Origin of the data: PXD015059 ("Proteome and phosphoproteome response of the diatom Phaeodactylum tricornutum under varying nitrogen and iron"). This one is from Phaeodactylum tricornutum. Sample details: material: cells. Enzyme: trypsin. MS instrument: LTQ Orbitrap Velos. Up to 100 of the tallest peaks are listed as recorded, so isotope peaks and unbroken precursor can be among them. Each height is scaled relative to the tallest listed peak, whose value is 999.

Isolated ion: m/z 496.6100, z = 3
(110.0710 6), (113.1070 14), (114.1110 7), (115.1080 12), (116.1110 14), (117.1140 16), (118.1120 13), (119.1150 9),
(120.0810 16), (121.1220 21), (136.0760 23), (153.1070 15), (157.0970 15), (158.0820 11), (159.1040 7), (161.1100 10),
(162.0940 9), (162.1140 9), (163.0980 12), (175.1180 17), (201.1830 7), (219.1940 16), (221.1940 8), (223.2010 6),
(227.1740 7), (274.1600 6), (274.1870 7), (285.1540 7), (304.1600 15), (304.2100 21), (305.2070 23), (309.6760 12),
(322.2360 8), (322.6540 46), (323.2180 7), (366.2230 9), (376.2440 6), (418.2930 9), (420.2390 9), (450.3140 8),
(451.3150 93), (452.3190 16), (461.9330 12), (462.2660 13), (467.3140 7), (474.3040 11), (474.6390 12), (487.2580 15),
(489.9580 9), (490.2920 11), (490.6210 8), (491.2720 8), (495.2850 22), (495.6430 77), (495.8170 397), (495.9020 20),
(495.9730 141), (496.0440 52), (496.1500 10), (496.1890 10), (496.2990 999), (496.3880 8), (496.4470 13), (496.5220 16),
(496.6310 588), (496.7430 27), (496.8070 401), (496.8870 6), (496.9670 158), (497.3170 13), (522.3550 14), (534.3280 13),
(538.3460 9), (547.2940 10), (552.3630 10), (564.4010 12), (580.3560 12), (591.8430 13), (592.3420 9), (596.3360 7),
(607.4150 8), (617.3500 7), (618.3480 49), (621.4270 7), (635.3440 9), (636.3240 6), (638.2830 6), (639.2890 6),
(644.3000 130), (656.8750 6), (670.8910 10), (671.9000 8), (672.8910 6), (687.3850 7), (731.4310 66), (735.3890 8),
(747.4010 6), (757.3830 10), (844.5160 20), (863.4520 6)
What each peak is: y1 +R (175.1180), y2 +E (304.1600), y6 (644.3000), y6^2+ (322.6540), y7 +L (757.3830), b2 +(+304.21)-NA (490.2920), b4 +GA (618.3480), b5 +L (731.4310), b6 +L (844.5160), reporter (113.1070), reporter (114.1110), reporter (115.1080), reporter (116.1110), reporter (117.1140), reporter (118.1120), reporter (119.1150), reporter (121.1220)
Peptide: (+304.21)-NAGALLPAGDER
Chance of being right: 99%
Modified residues: an iTRAQ 8-plex tag on the N-terminus | Molecular formula: C56[13C]7H106N19[15N]O21 | Cleavages seen: 6 of 11 | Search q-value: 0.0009 | Precursor neutral mass: 1486.808 Da | Order taken from the database: N1-A2, G3-A4, P7-D10